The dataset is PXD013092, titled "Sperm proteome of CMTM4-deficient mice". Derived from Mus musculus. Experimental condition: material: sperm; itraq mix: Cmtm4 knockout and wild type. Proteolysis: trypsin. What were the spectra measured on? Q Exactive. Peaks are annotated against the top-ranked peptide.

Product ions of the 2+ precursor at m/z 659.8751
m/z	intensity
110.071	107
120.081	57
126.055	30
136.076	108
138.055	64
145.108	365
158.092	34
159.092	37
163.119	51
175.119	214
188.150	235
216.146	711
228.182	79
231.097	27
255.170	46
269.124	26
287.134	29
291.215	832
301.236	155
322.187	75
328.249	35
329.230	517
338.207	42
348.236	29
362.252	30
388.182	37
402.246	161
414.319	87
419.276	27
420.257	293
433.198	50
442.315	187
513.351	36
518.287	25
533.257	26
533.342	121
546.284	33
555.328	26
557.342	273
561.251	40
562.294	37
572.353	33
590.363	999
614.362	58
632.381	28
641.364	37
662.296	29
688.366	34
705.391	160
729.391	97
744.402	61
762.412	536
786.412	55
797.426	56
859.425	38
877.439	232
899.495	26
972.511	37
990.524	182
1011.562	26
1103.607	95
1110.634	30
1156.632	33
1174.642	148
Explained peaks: 291.22 = y1, 420.26 = y2, 533.34 = y3, 590.36 = y4, 705.39 = y5, 762.41 = y6, 877.44 = y7, 990.52 = y8, 1103.61 = y9, 216.15 = b1, 329.23 = b2, 442.32 = b3, 557.34 = b4, 614.36 = b5, 729.39 = b6, 786.41 = b7, 899.50 = b8, 402.25 = y2-H2O, 572.35 = y4-H2O, 688.37 = y5-NH3, 744.40 = y6-H2O, 859.43 = y7-H2O, 972.51 = y8-H2O, 188.15 = a1, 301.24 = a2, 414.32 = a3, 145.11 = tag ion
Candidate: [iTRAQ4plex]-AILDGN[Deamidated]GLEK[iTRAQ4plex] (confident)
Calculated monoisotopic mass: 1317.7384 Da
Explained intensity: 78%
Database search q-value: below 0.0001
Protein match: Prostaglandin reductase 2 (Ptgr2, Q8VDQ1)
Protein's organism: Mus musculus
Measured neutral mass: 1317.736 Da
Residues whose order the peaks leave open: none